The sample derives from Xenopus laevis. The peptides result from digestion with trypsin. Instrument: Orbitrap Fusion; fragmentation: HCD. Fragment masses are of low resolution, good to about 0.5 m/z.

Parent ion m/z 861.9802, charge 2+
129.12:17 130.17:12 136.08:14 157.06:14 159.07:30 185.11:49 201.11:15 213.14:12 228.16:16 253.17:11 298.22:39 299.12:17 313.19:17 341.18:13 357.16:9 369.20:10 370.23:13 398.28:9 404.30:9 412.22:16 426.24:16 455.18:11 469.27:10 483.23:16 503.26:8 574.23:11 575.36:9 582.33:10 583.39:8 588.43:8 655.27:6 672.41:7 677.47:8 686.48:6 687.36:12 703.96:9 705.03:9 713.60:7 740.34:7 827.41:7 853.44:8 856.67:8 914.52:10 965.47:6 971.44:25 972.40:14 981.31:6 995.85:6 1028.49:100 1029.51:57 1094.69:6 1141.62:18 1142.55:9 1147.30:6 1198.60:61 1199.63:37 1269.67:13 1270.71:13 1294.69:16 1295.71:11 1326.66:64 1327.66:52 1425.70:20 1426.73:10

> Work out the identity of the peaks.
Y immonium at 136.08 | y1-H2O or a2 at 157.06 | b2 at 185.11 | b3 at 298.22 | a4 at 369.20 | a5 at 426.24 | b7 at 582.33 | b8-H2O at 677.47 | y15²⁺ at 713.60 | y6 at 740.34 | y7 at 827.41 | y8 at 914.52 | b12-H2O at 965.47 | y9 at 971.44 | y9 isotope at 972.40 | y10 at 1028.49 | y10 isotope at 1029.51 | y11 at 1141.62 | y11 isotope at 1142.55 | y12 at 1198.60 | y12 isotope at 1199.63 | y13 at 1269.67 | b15-H2O at 1270.71 | y14 at 1326.66 | y14 isotope at 1327.66 | y15 at 1425.70 | y15 isotope at 1426.73

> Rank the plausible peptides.
IAIVGAGIGGSSAAYFLR
Probability: 0.99

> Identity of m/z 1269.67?
m/z 1269.67 is y13: the last 13 residues (AGIGGSSAAYFLR), charge 1+.